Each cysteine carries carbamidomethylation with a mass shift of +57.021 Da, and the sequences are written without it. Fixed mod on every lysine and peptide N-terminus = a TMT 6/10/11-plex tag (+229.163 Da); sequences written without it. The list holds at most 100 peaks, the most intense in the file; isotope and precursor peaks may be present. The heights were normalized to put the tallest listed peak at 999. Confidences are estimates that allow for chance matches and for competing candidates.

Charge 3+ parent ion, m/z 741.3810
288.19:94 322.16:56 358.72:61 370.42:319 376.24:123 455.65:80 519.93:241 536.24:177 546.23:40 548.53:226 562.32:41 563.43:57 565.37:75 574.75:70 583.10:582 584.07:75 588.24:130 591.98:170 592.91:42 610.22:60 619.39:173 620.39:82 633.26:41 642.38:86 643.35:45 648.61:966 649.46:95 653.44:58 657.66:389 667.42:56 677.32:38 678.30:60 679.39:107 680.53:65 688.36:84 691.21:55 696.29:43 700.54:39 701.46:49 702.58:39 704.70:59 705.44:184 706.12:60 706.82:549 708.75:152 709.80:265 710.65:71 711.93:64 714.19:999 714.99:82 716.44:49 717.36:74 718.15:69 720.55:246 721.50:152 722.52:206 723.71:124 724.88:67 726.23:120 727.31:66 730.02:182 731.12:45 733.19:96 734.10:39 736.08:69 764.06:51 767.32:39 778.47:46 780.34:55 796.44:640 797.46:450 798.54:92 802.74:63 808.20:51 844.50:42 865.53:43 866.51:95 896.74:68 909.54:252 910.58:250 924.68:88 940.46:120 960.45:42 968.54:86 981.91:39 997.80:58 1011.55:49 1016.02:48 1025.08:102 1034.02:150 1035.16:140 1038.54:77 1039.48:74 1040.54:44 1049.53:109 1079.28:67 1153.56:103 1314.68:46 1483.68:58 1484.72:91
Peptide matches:
#1 GM[Oxidation]QGPPPQGSMLGPPQELR | confident, 99%
PTMs: oxidation on M2
Calculated mass: 2221.1186 Da
From protein: pre-mRNA 3' end processing protein WDR33 (WDR33, Q9C0J8)
Order not shown by the fragments: G1-Q3, P7-Q8, P15-E17, L18-R19
Fragment assignments: b12 2+ (714.19); y7 (796.44); b10-H2O 2+ (583.10); b11 2+ (657.66); y6 2+ (370.42); y8 (909.54); b8 2+ (519.93); b9 2+ (548.53); y6-NH3 (722.52); y13 2+ (705.44); b4 (619.39); b10 2+ (591.98); y6-NH3 iso1 (723.71); y2 (288.19); y5 (642.38); a5 (688.36); b4 iso1 (620.39); y8 2+ or b7 2+ (455.65); b8 (1038.54); y15 2+ (802.74); b13 (1483.68); b5 (716.44); y7-H2O (778.47); y5 iso1 (643.35); b3 (562.32)

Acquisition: This one is from Homo sapiens. Experimental condition: run type: fraction series; strain: Jurkat; material: cells; health: T-cell acute lymphoblastic leukemia cell line; time: 4 hours; tmt channels: vehicle (DMSO) x3, ALV1 1 µM, ALV2 1 µM; fraction: 24. enzyme=trypsin. MS2 spectra: CID, acquired on Orbitrap Fusion Lumos. Fragment tolerance: 0.5 m/z.